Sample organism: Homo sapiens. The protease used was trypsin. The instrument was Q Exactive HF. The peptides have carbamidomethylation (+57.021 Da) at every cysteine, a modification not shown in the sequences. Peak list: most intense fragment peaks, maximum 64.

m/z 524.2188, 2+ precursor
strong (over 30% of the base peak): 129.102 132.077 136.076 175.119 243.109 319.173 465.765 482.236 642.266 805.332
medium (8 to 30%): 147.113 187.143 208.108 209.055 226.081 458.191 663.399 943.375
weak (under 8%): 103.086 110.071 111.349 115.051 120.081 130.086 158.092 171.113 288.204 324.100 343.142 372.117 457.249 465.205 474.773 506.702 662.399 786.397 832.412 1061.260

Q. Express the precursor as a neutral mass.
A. With 1.00728 as the proton mass, (m/z − 1.00728) × 2 = 1046.423 Da.

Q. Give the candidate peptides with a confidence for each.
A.
1. NQYCYGSR [very high]

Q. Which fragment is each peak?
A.
m/z 805.332: y6
m/z 642.266: y5
m/z 482.236: y4
m/z 243.109: b2
m/z 319.173: y3
m/z 175.119: y1
m/z 136.076: immonium Y
m/z 226.081: b2-NH3
m/z 458.191: y7-H2O++
m/z 158.092: y1-NH3
m/z 465.205: y4-NH3
m/z 324.100: int(YC)

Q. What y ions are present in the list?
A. y1, y3, y4, y5 and y6.

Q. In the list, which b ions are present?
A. b2.

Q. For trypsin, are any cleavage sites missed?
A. Zero.